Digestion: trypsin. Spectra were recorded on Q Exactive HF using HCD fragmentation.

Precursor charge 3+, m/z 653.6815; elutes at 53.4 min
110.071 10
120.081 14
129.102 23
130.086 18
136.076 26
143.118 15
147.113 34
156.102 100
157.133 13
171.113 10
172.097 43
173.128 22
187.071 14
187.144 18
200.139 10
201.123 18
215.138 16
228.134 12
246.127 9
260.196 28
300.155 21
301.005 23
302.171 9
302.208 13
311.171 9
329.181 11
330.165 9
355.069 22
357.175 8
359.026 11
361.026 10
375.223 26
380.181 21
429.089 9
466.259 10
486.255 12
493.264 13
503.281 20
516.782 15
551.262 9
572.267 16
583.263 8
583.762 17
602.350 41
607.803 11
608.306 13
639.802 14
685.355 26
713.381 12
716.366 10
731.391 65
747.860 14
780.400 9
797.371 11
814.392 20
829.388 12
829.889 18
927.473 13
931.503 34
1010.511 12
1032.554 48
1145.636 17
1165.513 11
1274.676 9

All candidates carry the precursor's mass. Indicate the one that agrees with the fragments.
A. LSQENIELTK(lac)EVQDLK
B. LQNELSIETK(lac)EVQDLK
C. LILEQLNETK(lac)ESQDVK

Candidate A: LSQENIELTK(lac)EVQDLK. b and y ions matched: 18 for A, 13 for B and 1 for C.

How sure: 90%
Explained peaks: 129.102 -> y1-H2O | 130.086 -> y1-NH3 | 147.113 -> y1 | 173.128 -> a2 | 187.144 -> internal LT-CO | 200.139 -> internal NI-CO | 201.123 -> b2 | 215.138 -> internal LT | 228.134 -> internal NI | 260.196 -> y2 | 302.171 -> internal TK(lac) | 311.171 -> b3-H2O | 329.181 -> b3 | 330.165 -> internal K(lac)E | 357.175 -> internal ENI | 375.223 -> y3 | 466.259 -> y7^2 | 486.255 -> y4-NH3 | 503.281 -> y4 | 516.782 -> y8^2 | 572.267 -> b5 | 602.350 -> y5 | 685.355 -> b6 | 713.381 -> y6-H2O | 731.391 -> y6 | 797.371 -> b7-NH3 | 814.392 -> b7 | 927.473 -> b8 | 931.503 -> y7 | 1010.511 -> b9-H2O | 1032.554 -> y8 | 1145.636 -> y9 | 1274.676 -> y10